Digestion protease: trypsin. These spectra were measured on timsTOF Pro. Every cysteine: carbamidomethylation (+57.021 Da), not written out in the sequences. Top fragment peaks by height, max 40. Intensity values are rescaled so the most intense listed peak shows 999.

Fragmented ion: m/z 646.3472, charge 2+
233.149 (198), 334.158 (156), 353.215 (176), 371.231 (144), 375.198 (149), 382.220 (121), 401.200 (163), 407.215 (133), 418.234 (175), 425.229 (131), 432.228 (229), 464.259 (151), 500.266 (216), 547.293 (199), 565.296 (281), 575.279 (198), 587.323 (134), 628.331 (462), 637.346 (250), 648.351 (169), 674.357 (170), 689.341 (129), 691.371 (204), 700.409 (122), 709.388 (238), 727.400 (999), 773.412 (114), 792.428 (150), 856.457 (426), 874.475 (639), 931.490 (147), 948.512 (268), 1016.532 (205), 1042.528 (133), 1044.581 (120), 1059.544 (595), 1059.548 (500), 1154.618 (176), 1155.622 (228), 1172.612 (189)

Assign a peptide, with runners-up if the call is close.
EKIEQVFGQLT
Estimated probability: 99%

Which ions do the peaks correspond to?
[(233.149, "y2+"), (353.215, "b3-H2O+"), (371.231, "b3+"), (401.200, "y4-NH3+"), (418.234, "y4+"), (432.228, "int(QVFG)"), (500.266, "b4+"), (547.293, "y5-H2O+"), (565.296, "y5+"), (628.331, "b5+"), (637.346, "parent-H2O++"), (709.388, "b6-H2O+"), (727.400, "b6+"), (792.428, "y7+"), (856.457, "b7-H2O+"), (874.475, "b7+"), (931.490, "b8+"), (1016.532, "y9-H2O+"), (1042.528, "b9-NH3+"), (1059.548, "b9+"), (1154.618, "b10-H2O+"), (1155.622, "b10-NH3+"), (1172.612, "b10+")]

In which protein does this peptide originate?
Chemotaxis receiver domain protein cheYII (CCNA_00446, A0A0H3C4P3), residues 119 to 129.

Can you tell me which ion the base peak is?
The peak at m/z 727.400 belongs to b6+, i.e. the first 6 residues (EKIEQV), charge 1+.

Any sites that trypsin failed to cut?
1, namely after K2.

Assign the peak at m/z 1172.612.
The peak at m/z 1172.612 belongs to b10+, i.e. the first 10 residues (EKIEQVFGQL), charge 1+.